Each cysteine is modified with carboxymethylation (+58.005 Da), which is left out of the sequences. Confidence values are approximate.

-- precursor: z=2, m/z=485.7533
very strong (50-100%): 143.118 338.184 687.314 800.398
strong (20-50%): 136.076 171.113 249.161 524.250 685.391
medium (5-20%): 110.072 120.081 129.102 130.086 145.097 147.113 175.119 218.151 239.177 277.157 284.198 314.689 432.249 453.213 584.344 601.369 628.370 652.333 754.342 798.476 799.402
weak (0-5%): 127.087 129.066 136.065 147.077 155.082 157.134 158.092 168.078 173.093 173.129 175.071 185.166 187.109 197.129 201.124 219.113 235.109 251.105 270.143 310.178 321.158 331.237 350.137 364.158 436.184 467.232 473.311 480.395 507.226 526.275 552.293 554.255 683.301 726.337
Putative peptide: AVLYADYR
P(correct): 0.99
Also possible: none
Modified residues: none | Elemental formula: C45H67N11O13 | Calculated mass: 969.4920 Da | Error: +0.1 ppm | Intensity explained: 68% | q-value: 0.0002 | From protein: Kin of IRRE-like protein 1 (KIRREL1, Q96J84) | Organism: Homo sapiens
Explained peaks: 175.12 y1; 338.18 y2; 453.21 y3; 524.25 y4; 687.31 y5; 800.40 y6; 171.11 b2; 284.20 b3; 158.09 y1-17; 321.16 y2-17; 436.18 y3-17; 507.23 y4-17; 143.12 a2; 235.11 int(YA); 249.16 int(LY-28); 277.16 int(LY); 350.14 int(YAD); 136.08 imm(Y)

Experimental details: Organism: Homo sapiens. The sample: material: immortalized podocytes, streptavidin pulldown; treatment: BioID bait Rac1; genotype: nucleotide-free mutant. Digested with trypsin. Analysis was carried out on Orbitrap Fusion.